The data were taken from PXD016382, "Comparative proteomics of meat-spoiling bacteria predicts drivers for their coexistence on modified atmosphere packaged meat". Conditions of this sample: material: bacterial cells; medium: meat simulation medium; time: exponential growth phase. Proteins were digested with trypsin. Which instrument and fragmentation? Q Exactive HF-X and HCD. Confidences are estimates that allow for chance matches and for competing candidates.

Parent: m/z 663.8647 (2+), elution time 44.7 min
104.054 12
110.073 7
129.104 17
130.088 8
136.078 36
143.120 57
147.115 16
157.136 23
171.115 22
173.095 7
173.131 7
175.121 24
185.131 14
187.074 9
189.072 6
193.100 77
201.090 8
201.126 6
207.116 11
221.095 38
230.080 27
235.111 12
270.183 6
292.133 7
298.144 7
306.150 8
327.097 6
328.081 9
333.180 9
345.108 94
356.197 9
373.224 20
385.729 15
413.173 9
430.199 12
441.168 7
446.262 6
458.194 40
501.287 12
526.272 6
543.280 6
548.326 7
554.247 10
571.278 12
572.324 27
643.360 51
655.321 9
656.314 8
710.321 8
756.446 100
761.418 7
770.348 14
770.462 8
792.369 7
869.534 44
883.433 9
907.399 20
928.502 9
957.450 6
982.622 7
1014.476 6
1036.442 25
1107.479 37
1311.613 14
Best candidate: DNDLIIAAQPTR (confidence 99%)
Chemical formula: C56H95N17O20; Backbone bonds with an ion: 9 of 11; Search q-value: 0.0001; Observed mass: 1325.715 Da; Residues whose order the peaks leave open: D1-N2, P10-T11
Matched peaks:
internal-IA-CO 157.136
y1+ 175.121
internal-IA 185.131
b2+ 230.080
b3-H2O+ 327.097
b3-NH3+ 328.081
b3+ 345.108
y3-NH3+ 356.197
y3+ 373.224
a4+ 430.199
b4-NH3+ 441.168
b4+ 458.194
y4+ 501.287
a5+ 543.280
b5-NH3+ 554.247
b5+ 571.278
y5+ 572.324
y6+ 643.360
y7+ 756.446
y8+ 869.534
y9+ 982.622